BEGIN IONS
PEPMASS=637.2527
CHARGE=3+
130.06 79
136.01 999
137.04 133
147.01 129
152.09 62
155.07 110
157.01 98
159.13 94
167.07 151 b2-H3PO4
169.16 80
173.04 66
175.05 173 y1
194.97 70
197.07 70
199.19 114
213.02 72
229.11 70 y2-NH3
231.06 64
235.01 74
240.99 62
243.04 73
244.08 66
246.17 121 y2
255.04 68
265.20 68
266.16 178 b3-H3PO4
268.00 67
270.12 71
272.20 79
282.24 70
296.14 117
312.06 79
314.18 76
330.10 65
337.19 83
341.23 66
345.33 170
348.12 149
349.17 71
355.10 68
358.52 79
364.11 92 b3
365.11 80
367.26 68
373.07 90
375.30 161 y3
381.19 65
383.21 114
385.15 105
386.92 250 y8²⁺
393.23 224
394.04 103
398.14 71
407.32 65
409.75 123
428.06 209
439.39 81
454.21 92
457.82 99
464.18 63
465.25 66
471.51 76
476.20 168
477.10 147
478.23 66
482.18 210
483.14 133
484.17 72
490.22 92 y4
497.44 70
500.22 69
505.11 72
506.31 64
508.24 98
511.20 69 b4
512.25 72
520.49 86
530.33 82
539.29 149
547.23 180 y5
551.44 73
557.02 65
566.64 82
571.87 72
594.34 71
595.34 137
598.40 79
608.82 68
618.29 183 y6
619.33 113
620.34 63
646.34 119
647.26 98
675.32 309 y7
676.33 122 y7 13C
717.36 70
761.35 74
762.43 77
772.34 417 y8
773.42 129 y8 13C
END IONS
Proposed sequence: S[Phospho]PVFSFS[Phospho]PEPGAGDEAR (good, 95%)
Monoisotopic mass: 1908.7332 Da; Precursor error: +1.6 ppm; Cleavages seen: 10 of 16; Residues the ladder does not order: S1-V3, S5-E9

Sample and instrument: Species: Mus musculus. The mass spectrometer was Orbitrap Fusion Lumos. Low-resolution MS/MS; allow 0.5 m/z on fragment masses.